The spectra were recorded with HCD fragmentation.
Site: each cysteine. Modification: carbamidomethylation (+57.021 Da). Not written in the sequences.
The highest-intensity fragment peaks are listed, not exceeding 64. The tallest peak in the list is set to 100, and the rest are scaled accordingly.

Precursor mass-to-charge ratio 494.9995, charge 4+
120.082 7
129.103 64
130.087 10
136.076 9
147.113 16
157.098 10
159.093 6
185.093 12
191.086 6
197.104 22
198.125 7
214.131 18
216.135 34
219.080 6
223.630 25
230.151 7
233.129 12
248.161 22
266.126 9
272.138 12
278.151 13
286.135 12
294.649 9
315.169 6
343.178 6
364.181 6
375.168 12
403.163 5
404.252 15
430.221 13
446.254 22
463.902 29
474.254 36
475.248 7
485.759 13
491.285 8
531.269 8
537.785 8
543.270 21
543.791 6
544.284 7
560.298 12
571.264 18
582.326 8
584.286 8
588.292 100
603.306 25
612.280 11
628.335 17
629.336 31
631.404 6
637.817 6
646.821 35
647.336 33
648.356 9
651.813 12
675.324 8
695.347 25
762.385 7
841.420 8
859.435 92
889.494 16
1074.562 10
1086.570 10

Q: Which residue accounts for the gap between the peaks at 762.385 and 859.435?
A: It works out to 97.050, which fits proline (P) (residue mass 97.053).

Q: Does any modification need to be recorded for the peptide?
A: No modifications to list.

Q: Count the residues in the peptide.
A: 18 residues long.

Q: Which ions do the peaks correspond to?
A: 147.11 y1 +K, 248.16 y2 +T, 404.25 y4 +GV, 762.39 y7 +DGW, 859.44 y8 +P, 430.22 y8^2, 1074.56 y10 +SK, 537.79 y10^2, 603.31 y11^2 +M, 646.82 y12^2 +S, 695.35 y13^2 +P, 463.90 y13^3, 214.13 b2 +GR, 588.29 b5 +PYN, 294.65 b5^2, 343.18 b6^2 +P, 129.10 y1-H2O, 130.09 y1-NH3, 230.15 y2-H2O, 841.42 y8-H2O, 485.76 y9-NH3^2, 637.82 y12-H2O^2, 197.10 b2-NH3, 571.26 b5-NH3, 286.14 b5-NH3^2, 560.30 a5, 157.10 internal GV, 185.09 internal PS, 191.09 internal SM-CO, 198.13 internal SK-H2O, 216.14 internal SK, 219.08 internal SM, 375.17 internal PYN, 403.16 internal PSMS, 531.27 internal RPYN, 612.28 internal PDGWGV, 136.08 Y immonium, 159.09 W immonium

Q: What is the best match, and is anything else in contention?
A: GRPYNPSMSKPDGWGVTK, 0.99

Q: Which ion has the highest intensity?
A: The annotation at m/z 588.292 is b5, which stands for the first 5 residues (GRPYN), charge 1+.

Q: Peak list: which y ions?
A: y1, y2, y4, y7, y8, y10, y11, y12 and y13.

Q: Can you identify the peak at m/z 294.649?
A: The peak at m/z 294.649 comes from b5^2, that is, the first 5 residues (GRPYN), charge 2+.